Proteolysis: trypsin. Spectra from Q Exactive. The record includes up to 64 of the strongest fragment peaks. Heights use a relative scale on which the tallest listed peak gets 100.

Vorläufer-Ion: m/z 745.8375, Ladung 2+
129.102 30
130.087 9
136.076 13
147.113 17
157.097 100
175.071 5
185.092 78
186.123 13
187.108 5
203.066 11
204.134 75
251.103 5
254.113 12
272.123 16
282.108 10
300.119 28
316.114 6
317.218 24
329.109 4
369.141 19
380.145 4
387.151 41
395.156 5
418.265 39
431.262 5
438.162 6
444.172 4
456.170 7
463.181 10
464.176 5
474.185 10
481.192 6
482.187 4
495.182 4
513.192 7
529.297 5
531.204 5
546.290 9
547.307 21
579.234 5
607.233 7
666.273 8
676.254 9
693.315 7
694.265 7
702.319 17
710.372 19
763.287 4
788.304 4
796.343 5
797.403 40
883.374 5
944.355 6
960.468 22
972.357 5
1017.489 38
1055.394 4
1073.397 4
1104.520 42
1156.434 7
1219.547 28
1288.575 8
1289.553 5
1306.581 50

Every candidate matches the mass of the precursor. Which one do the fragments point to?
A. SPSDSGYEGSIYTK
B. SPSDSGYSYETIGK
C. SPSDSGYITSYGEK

B
For the b and y ions, the match counts are 14 for A, 21 for B and 14 for C.

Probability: 99%
Fragment annotation:
129.102  y1-H2O
130.087  y1-NH3
136.076  immonium Y
147.113  y1
157.097  a2
175.071  int. SD-CO
185.092  b2
186.123  y2-H2O
187.108  y2-NH3
203.066  int. SD
204.134  y2
251.103  int. YS
254.113  b3-H2O
272.123  b3
282.108  int. PSD-H2O
300.119  int. PSD
317.218  y3
369.141  b4-H2O
380.145  int. SYE
387.151  b4
395.156  int. SGYS
418.265  y4
444.172  int. PSDSG
456.170  b5-H2O
474.185  b5
481.192  int. SYET
513.192  b6-H2O
529.297  y5-H2O
531.204  b6
547.307  y5
607.233  int. PSDSGY
666.273  a7
676.254  b7-H2O
693.315  y13-H2O^2
694.265  b7
702.319  y13^2
710.372  y6
763.287  b8-H2O
797.403  y7
944.355  b9
960.468  y8
1017.489  y9
1055.394  b10-H2O
1073.397  b10
1104.520  y10
1156.434  b11-H2O
1219.547  y11
1288.575  y12-H2O
1289.553  y12-NH3
1306.581  y12